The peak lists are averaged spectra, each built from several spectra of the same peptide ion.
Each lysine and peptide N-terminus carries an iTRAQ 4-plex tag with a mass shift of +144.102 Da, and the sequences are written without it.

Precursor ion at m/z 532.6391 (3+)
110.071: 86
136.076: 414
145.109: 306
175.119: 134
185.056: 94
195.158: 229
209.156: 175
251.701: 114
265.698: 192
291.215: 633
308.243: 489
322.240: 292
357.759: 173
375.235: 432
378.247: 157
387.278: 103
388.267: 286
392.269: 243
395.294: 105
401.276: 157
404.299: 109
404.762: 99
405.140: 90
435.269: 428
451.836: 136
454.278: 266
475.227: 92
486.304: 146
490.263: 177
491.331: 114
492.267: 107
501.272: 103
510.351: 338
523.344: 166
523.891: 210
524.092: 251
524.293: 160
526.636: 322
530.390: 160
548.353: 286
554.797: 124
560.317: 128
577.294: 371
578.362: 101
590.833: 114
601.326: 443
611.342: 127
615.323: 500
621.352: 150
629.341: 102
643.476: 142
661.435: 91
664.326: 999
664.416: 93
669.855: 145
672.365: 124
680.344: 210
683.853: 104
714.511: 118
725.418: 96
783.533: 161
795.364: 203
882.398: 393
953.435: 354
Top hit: KLIASMSSDSLR (prob. 0.99)
Mods: only the fixed ones
Cleavages seen: 10 of 11
What each peak is:
- y_6, 664.326
- y_3, 375.235
- y_8, 882.398
- y_5, 577.294
- y_9, 953.435
- precursor-H2O+++, 526.636
- cleaved tag, 145.109
- b_3++, 322.240
- b_5-H2O++, 392.269
- y_7, 795.364
- b_2++, 265.698
- y_4, 490.263
- b_1++, 209.156
- b_4++, 357.759
- b_5-H2O, 783.533
- b_2, 530.390
- b_5++, 401.276
- b_3, 643.476
- y_1, 175.119
- b_9++, 611.342
- b_4, 714.511

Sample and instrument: Organism(s): Plasmodium falciparum. Fragmentation method: HCD.